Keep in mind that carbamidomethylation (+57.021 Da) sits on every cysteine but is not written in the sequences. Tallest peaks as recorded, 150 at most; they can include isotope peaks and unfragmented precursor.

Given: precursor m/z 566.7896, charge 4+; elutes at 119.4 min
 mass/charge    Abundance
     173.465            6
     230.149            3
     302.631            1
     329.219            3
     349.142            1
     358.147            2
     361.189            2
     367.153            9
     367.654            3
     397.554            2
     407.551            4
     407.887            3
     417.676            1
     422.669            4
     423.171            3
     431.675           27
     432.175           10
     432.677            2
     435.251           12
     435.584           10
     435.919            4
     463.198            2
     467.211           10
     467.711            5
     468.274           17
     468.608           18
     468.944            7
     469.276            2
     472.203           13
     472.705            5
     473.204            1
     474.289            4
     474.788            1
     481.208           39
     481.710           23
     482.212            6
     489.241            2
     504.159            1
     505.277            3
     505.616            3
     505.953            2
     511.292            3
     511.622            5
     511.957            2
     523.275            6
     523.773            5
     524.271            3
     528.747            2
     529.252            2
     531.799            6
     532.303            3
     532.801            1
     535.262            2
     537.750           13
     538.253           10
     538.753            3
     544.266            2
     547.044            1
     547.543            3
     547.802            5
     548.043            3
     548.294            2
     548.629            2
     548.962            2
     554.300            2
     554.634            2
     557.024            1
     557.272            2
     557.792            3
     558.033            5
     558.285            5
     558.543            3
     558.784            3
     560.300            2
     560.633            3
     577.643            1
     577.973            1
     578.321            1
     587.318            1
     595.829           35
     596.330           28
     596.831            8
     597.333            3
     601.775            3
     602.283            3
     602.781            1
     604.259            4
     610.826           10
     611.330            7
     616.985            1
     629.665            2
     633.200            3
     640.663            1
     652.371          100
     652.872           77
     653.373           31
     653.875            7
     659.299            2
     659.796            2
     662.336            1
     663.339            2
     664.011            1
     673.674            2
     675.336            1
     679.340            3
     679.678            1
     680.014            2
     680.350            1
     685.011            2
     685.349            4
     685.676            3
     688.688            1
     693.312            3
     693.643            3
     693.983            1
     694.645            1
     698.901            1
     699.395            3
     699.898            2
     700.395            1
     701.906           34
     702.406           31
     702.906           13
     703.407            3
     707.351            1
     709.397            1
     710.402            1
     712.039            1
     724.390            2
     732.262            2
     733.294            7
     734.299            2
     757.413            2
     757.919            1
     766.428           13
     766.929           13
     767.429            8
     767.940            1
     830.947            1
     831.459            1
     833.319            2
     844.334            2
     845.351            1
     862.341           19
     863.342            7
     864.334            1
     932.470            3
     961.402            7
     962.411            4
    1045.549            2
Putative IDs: {"TKGDSDEEVIQDGVRVFIEK": "90%"}
PTMs: none; Chemical formula: C97H158N26O36; Backbone bonds with an ion: 8 of 19; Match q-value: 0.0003; Order not fixed by the main ion series: T1-K2, G3-D6, G13-K20
Fragment assignments:
b2: 230.149
b6 2+: 302.631
b7-H2O 2+: 358.147
b7 2+: 367.153
b7 2+ iso1: 367.654
y10 3+: 397.554
b8-H2O 2+: 422.669
b8-H2O 2+ iso1: 423.171
b8 2+: 431.675
b8 2+ iso1: 432.175
b8 2+ iso2: 432.677
y11 3+: 435.251
y11 3+ iso1: 435.584
y11 3+ iso2: 435.919
y12 3+: 468.274
y12 3+ iso1: 468.608
y12 3+ iso2: 468.944
y12 3+ iso3: 469.276
b5-NH3: 472.203
b5-NH3 iso1: 473.204
y8 2+: 474.289
y8 2+ iso1: 474.788
b9 2+: 481.208
b9 2+ iso1: 481.710
b9 2+ iso2: 482.212
y13 3+: 511.292
y13 3+ iso1: 511.622
y13 3+ iso2: 511.957
b10-H2O 2+: 528.747
b10-H2O 2+ iso1: 529.252
y9 2+: 531.799
y9 2+ iso1: 532.303
y9 2+ iso2: 532.801
b10 2+: 537.750
b10 2+ iso1: 538.253
b10 2+ iso2: 538.753
y14 3+: 554.300
y14 3+ iso1: 554.634
y10-NH3 2+: 587.318
y10 2+: 595.829
y10 2+ iso1: 596.330
y10 2+ iso2: 596.831
y10 2+ iso3: 597.333
b11 2+: 601.775
b6: 604.259
y11 2+: 652.371
y11 2+ iso1: 652.872
y11 2+ iso2: 653.373
y11 2+ iso3: 653.875
b12 2+: 659.299
b12 2+ iso1: 659.796
y12 2+: 701.906
y12 2+ iso1: 702.406
y12 2+ iso2: 702.906
y12 2+ iso3: 703.407
b7: 733.294
b7 iso1: 734.299
y13-H2O 2+: 757.413
y13-H2O 2+ iso1: 757.919
y13 2+: 766.428
y13 2+ iso1: 766.929
y13 2+ iso2: 767.429
y14 2+: 830.947
b8-H2O: 844.334
b8: 862.341
b8 iso1: 863.342
b9: 961.402
b9 iso1: 962.411

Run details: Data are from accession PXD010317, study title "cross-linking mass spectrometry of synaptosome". Source species: Mus musculus. Sample details: run type: fraction series; strain: C57BL/6; material: hippocampus; extract: synaptosome fraction; treatment: DSSO cross-linking; fraction: SCX fraction 18. Protein digestion was performed with trypsin. Instrument used: LTQ Orbitrap Elite. Fragmentation used: CID.